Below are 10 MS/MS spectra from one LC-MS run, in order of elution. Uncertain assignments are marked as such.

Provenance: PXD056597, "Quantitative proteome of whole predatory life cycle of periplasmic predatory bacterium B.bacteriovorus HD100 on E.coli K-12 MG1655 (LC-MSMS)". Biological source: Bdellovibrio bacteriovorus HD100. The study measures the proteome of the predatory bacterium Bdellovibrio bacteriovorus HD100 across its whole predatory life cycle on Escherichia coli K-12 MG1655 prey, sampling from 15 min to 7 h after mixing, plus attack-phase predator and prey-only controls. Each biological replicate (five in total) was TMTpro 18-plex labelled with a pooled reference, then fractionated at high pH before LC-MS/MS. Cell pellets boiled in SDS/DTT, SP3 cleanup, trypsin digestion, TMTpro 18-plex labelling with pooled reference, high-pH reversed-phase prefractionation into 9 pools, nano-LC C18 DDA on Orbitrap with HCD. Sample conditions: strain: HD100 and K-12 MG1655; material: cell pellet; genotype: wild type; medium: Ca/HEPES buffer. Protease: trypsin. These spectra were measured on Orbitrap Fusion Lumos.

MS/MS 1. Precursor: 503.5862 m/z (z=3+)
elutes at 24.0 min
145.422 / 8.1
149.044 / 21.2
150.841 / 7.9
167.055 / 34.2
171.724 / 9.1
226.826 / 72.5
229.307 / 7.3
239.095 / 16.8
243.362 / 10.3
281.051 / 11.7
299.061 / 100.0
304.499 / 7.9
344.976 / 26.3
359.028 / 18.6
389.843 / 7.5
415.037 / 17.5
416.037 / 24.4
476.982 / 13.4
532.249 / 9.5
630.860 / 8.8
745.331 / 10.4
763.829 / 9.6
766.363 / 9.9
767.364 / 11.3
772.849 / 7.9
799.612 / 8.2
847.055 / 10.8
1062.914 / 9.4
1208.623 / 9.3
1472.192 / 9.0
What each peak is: no ion series assigned
Best match: unknown

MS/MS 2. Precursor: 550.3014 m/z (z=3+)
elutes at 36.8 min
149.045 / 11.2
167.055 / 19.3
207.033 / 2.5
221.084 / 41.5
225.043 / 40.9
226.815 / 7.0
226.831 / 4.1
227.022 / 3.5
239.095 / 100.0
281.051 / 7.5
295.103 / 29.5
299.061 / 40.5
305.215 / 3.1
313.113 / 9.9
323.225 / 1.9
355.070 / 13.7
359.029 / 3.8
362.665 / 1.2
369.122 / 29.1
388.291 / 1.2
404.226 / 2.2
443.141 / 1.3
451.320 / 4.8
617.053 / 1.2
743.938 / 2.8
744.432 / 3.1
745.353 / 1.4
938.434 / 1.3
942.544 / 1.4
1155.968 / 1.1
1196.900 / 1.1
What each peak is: no ion series assigned
Best match: unidentified

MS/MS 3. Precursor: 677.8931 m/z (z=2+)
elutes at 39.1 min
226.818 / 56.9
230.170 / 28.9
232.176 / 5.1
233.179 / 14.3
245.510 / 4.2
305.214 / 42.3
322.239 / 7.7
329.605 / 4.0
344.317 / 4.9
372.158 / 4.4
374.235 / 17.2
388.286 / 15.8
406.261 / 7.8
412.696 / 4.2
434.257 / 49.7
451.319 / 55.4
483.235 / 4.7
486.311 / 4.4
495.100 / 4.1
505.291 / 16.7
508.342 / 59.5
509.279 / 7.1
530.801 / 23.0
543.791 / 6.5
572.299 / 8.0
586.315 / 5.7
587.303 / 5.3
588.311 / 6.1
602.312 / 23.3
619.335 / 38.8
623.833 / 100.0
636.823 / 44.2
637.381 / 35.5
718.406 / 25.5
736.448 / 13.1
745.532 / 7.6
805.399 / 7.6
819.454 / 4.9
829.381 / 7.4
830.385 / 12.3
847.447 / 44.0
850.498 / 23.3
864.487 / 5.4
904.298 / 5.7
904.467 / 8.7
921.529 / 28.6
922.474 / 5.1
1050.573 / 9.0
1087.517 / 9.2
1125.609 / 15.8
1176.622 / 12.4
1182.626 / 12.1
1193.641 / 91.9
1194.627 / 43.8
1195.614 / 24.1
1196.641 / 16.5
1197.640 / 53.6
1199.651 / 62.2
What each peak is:
y1 +K[TMTpro]: 451.319
y2 +G: 508.342
y3 +E: 637.381
y4 +V: 736.448
b3 +[TMTpro]-QGE: 619.335
b4 +V: 718.406
b5 +E: 847.447
b6 +G: 904.467
b3-NH3: 602.312
a5: 819.454
tag ion: 305.214
Best match: [TMTpro]-QGEVEGK[TMTpro] (50%)

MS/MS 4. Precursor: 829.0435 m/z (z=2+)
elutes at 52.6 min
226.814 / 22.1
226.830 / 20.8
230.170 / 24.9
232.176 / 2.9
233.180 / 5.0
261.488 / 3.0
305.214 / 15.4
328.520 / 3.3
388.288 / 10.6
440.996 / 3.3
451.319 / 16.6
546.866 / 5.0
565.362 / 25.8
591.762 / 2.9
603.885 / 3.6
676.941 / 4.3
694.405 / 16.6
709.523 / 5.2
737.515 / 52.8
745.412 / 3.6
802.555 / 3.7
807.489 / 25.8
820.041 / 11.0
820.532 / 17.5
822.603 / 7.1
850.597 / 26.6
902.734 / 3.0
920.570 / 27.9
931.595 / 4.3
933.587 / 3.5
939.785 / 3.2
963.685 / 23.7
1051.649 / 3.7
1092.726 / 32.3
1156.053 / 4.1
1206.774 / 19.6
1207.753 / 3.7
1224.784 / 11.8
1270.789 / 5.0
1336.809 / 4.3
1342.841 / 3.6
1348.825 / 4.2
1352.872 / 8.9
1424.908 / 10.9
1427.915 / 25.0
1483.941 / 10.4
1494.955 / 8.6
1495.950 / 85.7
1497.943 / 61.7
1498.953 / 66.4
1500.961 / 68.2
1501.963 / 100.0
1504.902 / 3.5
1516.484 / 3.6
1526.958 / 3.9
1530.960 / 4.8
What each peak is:
y1 +K[TMTpro]: 451.319
y4 +ADG: 694.405
y5 +L: 807.489
y6 +I: 920.570
b1 +[TMTpro]-K[TMTpro]: 737.515
b2 +I: 850.597
b3 +L: 963.685
b6 +ADG: 1206.774
b6^2: 603.885
a1: 709.523
a2: 822.603
parent-H2O^2: 820.041
parent-NH3^2: 820.532
tag ion: 305.214
Best match: [TMTpro]-K[TMTpro]ILADGK[TMTpro] (35%)

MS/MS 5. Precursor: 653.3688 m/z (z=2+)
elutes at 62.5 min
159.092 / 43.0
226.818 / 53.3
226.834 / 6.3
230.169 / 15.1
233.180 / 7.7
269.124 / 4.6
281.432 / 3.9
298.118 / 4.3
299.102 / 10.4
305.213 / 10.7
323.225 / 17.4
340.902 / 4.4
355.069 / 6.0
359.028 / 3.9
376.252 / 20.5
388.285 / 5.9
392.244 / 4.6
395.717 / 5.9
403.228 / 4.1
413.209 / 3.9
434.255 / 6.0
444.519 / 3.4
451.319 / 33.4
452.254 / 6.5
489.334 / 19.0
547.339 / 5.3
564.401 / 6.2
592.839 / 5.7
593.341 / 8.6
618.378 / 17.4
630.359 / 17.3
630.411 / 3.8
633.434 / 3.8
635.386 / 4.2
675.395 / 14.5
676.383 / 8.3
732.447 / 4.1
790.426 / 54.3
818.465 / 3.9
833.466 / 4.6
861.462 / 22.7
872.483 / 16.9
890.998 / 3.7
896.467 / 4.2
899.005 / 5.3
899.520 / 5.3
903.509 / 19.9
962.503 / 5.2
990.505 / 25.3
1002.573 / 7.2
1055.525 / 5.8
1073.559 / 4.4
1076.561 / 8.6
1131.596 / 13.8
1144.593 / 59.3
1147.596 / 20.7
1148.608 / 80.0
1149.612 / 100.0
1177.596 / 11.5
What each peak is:
y3 +VER: 403.228
y5 +NL: 630.359
y7 +LE: 872.483
b1 +[TMTpro]-E: 434.255
b2 +L: 547.339
b3 +E: 676.383
b4 +N: 790.426
b5 +L: 903.509
b6 +V: 1002.573
tag ion: 305.213
Best match: [TMTpro]-ELENLVER (75%)

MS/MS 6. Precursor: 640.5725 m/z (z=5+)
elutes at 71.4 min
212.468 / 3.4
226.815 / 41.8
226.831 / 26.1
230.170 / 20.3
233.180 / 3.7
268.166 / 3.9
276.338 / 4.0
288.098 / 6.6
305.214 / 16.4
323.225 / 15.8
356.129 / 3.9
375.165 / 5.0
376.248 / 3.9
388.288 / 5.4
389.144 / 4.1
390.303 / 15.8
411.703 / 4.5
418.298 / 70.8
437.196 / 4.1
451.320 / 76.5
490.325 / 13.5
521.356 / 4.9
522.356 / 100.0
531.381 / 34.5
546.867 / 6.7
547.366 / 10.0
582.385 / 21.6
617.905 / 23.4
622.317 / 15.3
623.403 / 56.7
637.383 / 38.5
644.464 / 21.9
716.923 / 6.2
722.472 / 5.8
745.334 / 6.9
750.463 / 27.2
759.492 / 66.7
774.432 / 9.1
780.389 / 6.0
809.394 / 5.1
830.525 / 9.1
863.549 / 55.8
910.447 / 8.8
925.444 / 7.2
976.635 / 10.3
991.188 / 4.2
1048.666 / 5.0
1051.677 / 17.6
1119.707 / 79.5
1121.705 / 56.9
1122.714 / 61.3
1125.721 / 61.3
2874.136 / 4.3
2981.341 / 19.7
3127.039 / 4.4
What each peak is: no ion series assigned
Best match: unidentified

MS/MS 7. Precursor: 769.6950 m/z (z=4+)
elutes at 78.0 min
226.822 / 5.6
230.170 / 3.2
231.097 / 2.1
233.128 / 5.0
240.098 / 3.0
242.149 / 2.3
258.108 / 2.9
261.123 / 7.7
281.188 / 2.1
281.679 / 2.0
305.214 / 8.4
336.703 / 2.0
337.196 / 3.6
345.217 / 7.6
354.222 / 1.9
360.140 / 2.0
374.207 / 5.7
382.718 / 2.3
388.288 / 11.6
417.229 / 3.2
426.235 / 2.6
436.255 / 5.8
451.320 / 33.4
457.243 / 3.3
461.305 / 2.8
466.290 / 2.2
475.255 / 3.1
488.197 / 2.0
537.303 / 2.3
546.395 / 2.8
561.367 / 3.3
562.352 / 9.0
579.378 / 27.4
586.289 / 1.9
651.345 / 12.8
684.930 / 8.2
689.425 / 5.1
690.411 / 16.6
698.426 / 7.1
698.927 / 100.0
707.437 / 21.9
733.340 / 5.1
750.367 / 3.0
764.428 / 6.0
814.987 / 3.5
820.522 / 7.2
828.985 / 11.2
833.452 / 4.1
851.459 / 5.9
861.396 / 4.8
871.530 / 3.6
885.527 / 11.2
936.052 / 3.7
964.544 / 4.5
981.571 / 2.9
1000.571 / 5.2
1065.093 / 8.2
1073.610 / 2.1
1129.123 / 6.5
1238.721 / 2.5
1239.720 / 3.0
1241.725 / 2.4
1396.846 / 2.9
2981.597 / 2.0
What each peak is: no ion series assigned
Best match: no reliable match

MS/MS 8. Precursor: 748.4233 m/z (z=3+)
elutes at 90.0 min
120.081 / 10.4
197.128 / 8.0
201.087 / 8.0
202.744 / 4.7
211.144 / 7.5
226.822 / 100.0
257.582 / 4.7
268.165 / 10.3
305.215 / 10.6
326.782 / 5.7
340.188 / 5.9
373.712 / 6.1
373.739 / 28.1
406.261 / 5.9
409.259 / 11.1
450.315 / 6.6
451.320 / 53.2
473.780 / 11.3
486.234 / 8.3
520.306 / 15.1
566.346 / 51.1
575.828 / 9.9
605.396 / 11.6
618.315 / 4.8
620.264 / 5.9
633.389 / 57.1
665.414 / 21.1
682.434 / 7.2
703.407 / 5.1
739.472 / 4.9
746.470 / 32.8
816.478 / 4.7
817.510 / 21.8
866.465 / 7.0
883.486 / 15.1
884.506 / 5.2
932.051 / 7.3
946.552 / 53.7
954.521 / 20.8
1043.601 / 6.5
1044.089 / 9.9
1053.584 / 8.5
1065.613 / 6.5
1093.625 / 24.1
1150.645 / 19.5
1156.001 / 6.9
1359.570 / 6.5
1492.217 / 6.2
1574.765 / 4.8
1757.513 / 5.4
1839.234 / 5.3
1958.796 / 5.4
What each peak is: no ion series assigned
Best match: not identified

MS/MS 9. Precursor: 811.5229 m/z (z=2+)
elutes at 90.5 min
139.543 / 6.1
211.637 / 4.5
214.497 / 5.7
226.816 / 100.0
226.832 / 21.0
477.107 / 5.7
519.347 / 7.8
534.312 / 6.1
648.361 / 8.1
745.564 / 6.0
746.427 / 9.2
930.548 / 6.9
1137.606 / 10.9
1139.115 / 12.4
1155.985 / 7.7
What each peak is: no ion series assigned
Best match: none found

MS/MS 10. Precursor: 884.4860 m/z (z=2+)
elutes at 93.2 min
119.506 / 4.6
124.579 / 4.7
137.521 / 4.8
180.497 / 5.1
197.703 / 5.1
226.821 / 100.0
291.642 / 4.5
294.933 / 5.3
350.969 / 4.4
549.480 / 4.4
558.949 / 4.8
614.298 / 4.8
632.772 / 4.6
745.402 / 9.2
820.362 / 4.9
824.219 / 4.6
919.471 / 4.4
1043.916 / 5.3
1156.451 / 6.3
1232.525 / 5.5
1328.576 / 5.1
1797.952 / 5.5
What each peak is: no ion series assigned
Best match: unassigned